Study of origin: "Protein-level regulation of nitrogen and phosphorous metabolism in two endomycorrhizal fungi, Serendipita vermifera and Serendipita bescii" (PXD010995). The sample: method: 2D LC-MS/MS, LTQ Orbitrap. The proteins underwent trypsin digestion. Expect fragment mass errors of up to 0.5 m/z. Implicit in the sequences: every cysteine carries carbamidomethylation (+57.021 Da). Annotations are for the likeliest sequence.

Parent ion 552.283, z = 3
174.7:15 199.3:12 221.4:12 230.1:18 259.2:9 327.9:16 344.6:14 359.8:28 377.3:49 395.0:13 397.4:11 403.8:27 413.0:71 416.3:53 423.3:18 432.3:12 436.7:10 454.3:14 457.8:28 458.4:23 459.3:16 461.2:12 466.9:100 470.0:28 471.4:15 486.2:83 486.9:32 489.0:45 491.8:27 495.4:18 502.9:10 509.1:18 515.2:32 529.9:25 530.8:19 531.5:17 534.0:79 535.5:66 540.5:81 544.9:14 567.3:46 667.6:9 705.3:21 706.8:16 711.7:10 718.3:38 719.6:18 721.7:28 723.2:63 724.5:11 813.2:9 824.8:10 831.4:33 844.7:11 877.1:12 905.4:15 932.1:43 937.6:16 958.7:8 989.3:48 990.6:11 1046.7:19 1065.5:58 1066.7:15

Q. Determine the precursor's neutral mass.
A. 1653.827 Da = 3 × (m/z − 1.00728).

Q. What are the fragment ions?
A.
| m/z | ion |
|---|---|
| 395.0 | y3 |
| 567.3 | y5 |
| 723.2 | y7 |
| 413.0 | y8++ |
| 937.6 | y9 |
| 1065.5 | y10 |
| 327.9 | b3 |
| 718.3 | b6 |
| 831.4 | b7 |
| 416.3 | b7++ |
| 466.9 | b8++ |
| 989.3 | b9 |
| 495.4 | b9++ |
| 544.9 | b10++ |
| 230.1 | y2-H2O |
| 457.8 | b8-H2O++ |
| 486.2 | b9-H2O++ |

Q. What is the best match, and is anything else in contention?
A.
#1 TPEYVQITGVGDFTK: almost certain, 99%

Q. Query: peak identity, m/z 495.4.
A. Identity of m/z 495.4: b9++ - the first 9 residues (TPEYVQITG), charge 2+.